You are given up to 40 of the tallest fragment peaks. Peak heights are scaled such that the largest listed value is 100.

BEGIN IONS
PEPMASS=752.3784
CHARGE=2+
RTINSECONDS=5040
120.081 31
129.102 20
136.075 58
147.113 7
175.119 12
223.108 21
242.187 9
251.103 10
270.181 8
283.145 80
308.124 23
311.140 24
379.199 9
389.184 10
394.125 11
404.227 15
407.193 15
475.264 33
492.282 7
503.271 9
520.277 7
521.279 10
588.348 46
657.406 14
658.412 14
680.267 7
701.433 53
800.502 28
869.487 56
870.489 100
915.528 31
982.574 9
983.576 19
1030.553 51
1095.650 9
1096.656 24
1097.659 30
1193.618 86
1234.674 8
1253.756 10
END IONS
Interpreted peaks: 175.119 y1, 404.227 y3, 475.264 y4, 588.348 y5, 701.433 y6, 800.502 y7, 915.528 y8, 1030.553 y9, 1193.618 y10, 311.140 b2, 283.145 a2, 394.125 YDD internal, 120.081 imm F, 136.075 imm Y
What it could be:
1) YFYDDVILATQR [99%]
Mods: none
Molecular formula: C70H102N16O21
Intensity explained: 55%
Bond coverage: 9 of 11
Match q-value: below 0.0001
Source protein: adenylate kinase (KIW84_010529, A0A9D5BE43)
Observed mass: 1502.742 Da
Another precursor seems to contribute: SYGVLIPDQGIALR, 2+, precursor 751.42. Ions: 251.103 b2, 308.124 b3, 407.193 b4, 520.277 b5, 657.406 y6, 869.487 y8, 982.574 y9, 1095.650 y10

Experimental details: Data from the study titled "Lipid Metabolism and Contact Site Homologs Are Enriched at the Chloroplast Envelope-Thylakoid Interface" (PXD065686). The sample derives from Lathyrus oleraceus. Digestion was done with trypsin. Recorded on Orbitrap Eclipse.